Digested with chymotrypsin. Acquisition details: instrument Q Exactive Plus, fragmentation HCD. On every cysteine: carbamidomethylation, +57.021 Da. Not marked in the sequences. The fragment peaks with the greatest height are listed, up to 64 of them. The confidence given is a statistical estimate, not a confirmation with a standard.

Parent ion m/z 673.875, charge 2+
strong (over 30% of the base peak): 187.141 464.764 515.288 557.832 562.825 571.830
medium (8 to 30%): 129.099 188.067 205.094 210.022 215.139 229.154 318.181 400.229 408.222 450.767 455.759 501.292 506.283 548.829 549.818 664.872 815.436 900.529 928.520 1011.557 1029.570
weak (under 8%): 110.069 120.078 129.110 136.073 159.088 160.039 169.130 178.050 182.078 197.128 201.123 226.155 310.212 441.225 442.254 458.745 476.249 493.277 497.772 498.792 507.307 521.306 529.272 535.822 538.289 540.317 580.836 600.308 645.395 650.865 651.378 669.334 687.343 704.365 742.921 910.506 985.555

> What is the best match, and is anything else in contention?
RKDEASKITIW
Est. probability: 99%
Could also be: -

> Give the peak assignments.
| m/z | ion |
|---|---|
| 197.128 | internal-IT-H2O |
| 215.139 | internal-IT |
| 318.181 | y2 |
| 400.229 | b3 |
| 408.222 | b7 2+ |
| 455.759 | b8-H2O 2+ |
| 464.764 | b8 2+ |
| 506.283 | b9-H2O 2+ |
| 515.288 | b9 2+ |
| 529.272 | b4 |
| 562.825 | b10-H2O 2+ |
| 571.830 | b10 2+ |
| 600.308 | b5 |
| 664.872 | parent-H2O 2+ |
| 669.334 | b6-H2O |
| 687.343 | b6 |
| 815.436 | b7 |
| 900.529 | a8 |
| 910.506 | b8-H2O |
| 928.520 | b8 |
| 1011.557 | b9-H2O |
| 1029.570 | b9 |

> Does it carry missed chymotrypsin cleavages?
It has none.

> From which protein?
ELKS/Rab6-interacting/CAST family member 1 (ERC1, Q8IUD2), residues 201 to 211.